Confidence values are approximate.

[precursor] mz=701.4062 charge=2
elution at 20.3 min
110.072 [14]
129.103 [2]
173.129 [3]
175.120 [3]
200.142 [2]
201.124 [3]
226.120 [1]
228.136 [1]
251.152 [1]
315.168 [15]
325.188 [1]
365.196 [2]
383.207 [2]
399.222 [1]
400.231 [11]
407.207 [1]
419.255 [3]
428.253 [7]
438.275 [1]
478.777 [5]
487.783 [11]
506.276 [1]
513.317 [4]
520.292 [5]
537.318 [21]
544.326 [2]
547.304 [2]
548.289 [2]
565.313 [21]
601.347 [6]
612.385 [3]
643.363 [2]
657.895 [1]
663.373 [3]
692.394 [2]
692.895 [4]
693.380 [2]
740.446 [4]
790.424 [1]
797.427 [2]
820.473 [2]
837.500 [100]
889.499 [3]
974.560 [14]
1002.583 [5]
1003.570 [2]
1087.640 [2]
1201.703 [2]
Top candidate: SLNLHPQVIPAGR (prob. 99%)
Formula: C62H104N20O17
Theoretical neutral mass: 1400.7888 Da
Cleavages seen: 10 of 12
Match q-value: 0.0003
Protein match: Nucleotide sugar dehydrogenase (C3Y92_04080, A0A4V0YQI9)
Location: 279-291
Cleavage: one end was not made by the enzyme
Fragment matches:
110.072,immonium H
173.129,a2
175.120,y1
200.142,internal LN-CO
201.124,b2
226.120,internal PQ
228.136,internal LN
251.152,internal LH
315.168,b3
325.188,internal PQV
365.196,internal NLH
383.207,y4-NH3
400.231,y4
419.255,y8++
428.253,b4
438.275,internal PQVI
487.783,y9++
513.317,y5
537.318,a5
544.326,y10++
547.304,b5-H2O
548.289,b5-NH3
565.313,b5
601.347,y11++
612.385,y6
657.895,y12++
692.394,p-H2O++
692.895,p-NH3++
740.446,y7
790.424,b7
820.473,y8-NH3
837.500,y8
889.499,b8
974.560,y9
1002.583,b9
1087.640,y10

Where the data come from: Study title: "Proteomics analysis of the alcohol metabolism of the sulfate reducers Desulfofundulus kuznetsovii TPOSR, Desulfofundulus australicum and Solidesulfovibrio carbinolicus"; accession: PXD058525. Label-free proteomics of sulfate-reducing bacteria grown on different alcohols as electron donors, with lactate as a non-alcohol control, to identify the alcohol dehydrogenases and aldehyde oxidoreductases used. Desulfofundulus kuznetsovii TPOSR was grown on methanol, ethanol, propanediols, butanol, pentanol and heptanol, with and without cobalt and vitamin B12. Desulfofundulus australicum and Solidesulfovibrio carbinolicus were grown on methanol, ethanol and lactate, in biological triplicates. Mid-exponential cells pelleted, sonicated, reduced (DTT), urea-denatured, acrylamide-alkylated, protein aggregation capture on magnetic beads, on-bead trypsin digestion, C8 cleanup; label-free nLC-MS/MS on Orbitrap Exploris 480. Conditions of this sample: material: cells; genotype: wild type; treatment: electron donor: ethanol; dose: 20 mM; medium: sulfate basal medium with cobalt and vitamin B12; time: mid-exponential phase. The proteins were cleaved with trypsin. The mass spectrometer used was Orbitrap Exploris 480, with HCD as the fragmentation method.